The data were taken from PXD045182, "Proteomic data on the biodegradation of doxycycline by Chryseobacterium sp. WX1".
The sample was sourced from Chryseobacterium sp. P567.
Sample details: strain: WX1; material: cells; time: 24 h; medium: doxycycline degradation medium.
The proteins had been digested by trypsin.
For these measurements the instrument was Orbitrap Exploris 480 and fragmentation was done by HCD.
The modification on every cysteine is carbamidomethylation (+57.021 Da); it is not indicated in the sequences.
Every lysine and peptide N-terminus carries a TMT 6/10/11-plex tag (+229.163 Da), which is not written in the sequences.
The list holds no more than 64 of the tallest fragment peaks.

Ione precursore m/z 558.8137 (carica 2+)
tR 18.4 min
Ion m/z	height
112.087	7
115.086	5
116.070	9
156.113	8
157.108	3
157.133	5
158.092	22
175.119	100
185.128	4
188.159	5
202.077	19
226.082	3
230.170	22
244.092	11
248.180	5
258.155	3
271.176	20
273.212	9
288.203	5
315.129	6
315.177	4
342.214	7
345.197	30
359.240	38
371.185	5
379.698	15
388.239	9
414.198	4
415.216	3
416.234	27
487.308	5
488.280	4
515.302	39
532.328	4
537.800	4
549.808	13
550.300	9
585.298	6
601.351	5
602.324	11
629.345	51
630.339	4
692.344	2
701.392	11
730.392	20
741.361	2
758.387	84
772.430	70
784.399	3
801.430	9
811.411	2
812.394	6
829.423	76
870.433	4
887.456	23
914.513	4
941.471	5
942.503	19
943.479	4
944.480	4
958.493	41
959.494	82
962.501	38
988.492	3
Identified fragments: 112.087 = R-17 immonium; 157.108 = y1-18; 157.133 = int. AL-28; 158.092 = y1-17; 175.119 = y1; 185.128 = int. AL; 226.082 = int. NE-18; 230.170 = cleaved tag; 244.092 = int. NE; 271.176 = y2-17; 288.203 = y2; 315.129 = int. NEA; 342.214 = y3-17; 345.197 = b1; 359.240 = y3; 388.239 = a2; 414.198 = int. AVNE; 416.234 = b2; 487.308 = a3; 488.280 = y4; 515.302 = b3; 549.808 = parent-18^2; 550.300 = parent-17^2; 585.298 = y5-17; 601.351 = a4; 602.324 = y5; 629.345 = b4; 701.392 = y6; 730.392 = a5; 741.361 = b5-17; 758.387 = b5; 772.430 = y7; 801.430 = a6; 811.411 = b6-18; 812.394 = b6-17; 829.423 = b6; 914.513 = a7; 942.503 = b7
Leading candidate: DAVNEALR
Chance of being right: 0.99
Molecular formula: C44[13C]4H82N13[15N]O16
Calculated mass: 1115.6138 Da
Matched intensity: 71%
Backbone bonds with an ion: 7 of 7
Order taken from the database: none